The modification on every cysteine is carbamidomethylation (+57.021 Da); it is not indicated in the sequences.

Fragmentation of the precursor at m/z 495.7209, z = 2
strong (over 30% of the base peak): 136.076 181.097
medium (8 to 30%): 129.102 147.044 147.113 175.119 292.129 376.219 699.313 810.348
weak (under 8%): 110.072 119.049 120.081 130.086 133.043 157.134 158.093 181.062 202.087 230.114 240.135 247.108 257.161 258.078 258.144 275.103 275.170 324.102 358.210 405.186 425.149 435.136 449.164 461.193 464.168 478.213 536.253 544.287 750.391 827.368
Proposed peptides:
1) YQYCTQK, confident, 99%
Chemical formula: C43H63N11O14S; Error: -0.4 ppm; Explained intensity: 67%; Neutral mass: 989.427 Da; Stretches of unproven order: none
Identified fragments: y1 (147.113), y2 (275.170), y3 (376.219), y4 (536.253), y5 (699.313), y6 (827.368), b2 (292.129), y1-H2O (129.102), y1-NH3 (130.086), y2-H2O (257.161), y2-NH3 (258.144), y3-H2O (358.210), y6-NH3 (810.348), y6-H2O^2 (405.186), b2-NH3 (275.103), TQ internal (230.114), YC internal (324.102), YCT internal (425.149), C(cam) immonium (133.043), Y immonium (136.076)

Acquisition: Sample: Salmo salar. Experimental condition: material: blood serum. Proteolysis was carried out with trypsin. Fragment spectra were generated by HCD and measured on Q Exactive.